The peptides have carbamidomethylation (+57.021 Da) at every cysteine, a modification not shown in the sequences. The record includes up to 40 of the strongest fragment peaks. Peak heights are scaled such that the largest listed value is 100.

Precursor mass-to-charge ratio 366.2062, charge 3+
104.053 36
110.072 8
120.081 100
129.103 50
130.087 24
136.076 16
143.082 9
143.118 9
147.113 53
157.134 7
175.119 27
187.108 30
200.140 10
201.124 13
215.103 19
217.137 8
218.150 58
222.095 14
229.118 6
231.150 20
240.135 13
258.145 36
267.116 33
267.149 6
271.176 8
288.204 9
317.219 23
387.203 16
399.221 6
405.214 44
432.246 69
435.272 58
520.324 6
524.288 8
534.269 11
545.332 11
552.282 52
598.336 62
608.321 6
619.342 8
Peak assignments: 120.081 is imm F | 129.103 is y1-H2O | 130.087 is y1-NH3 | 147.113 is y1 | 187.108 is DV-CO internal | 200.140 is y2-H2O | 201.124 is y2-NH3 | 215.103 is DV internal | 218.150 is y2 | 229.118 is LD internal | 240.135 is b2-H2O | 258.145 is b2 | 317.219 is y3 | 387.203 is b3-H2O | 399.221 is LDVA internal | 405.214 is b3 | 432.246 is y4 | 524.288 is a4 | 534.269 is b4-H2O | 545.332 is y5 | 552.282 is b4
First choice: KEFFLDVAK
Posterior probability: 0.99
Other possibilities: none in contention
Modifications: none
Formula: C53H81N11O14
Monoisotopic mass: 1095.5964 Da
Error: +0.3 ppm
Intensity explained: 65%
Cleavages seen: 7 of 8
Species: Trypanosoma brucei
Order taken from the database: K1-E2

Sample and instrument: Species of origin: Trypanosoma brucei. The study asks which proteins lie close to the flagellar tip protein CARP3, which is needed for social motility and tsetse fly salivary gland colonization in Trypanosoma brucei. Conditions of this sample: material: cells; time: bloodstream form. Proteins were cut into peptides with trypsin. For these measurements the instrument was Q Exactive. Multiply charged fragments may be listed at their singly charged m/z, since the data were charge-deconvoluted.